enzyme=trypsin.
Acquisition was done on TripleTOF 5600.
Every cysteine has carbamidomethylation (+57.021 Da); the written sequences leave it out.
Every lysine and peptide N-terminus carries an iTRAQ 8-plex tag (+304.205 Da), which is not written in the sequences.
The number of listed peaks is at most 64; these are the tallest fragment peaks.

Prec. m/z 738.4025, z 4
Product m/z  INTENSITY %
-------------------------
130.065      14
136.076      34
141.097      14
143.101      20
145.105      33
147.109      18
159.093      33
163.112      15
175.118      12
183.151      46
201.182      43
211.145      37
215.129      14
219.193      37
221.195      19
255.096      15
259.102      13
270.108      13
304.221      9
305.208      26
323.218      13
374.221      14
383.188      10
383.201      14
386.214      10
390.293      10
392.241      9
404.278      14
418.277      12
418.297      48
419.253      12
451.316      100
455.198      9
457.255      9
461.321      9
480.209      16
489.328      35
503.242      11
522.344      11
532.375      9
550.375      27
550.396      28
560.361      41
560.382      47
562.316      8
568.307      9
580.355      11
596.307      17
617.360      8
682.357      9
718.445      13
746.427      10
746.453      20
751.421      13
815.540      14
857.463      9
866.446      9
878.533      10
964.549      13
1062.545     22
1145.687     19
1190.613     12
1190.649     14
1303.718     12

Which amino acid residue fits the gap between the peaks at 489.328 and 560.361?
Subtraction gives 71.033, which matches the residue mass of alanine (A) (71.037).

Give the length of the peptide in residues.
21 residues.

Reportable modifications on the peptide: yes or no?
No, nothing to report.

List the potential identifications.
#1 IAAWNSDQLPIYEPGLDNVVK [0.99]

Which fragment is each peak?
451.32 → y1
418.30 → b1
560.36 → b3
489.33 → b2
136.08 → Imm-Y
159.09 → Imm-W
550.40 → y2
1062.55 → b7
746.45 → b4
1145.69 → y8
596.31 → PGLDNV internal
1303.72 → b9
1190.61 → b8
878.53 → y5
532.38 → a3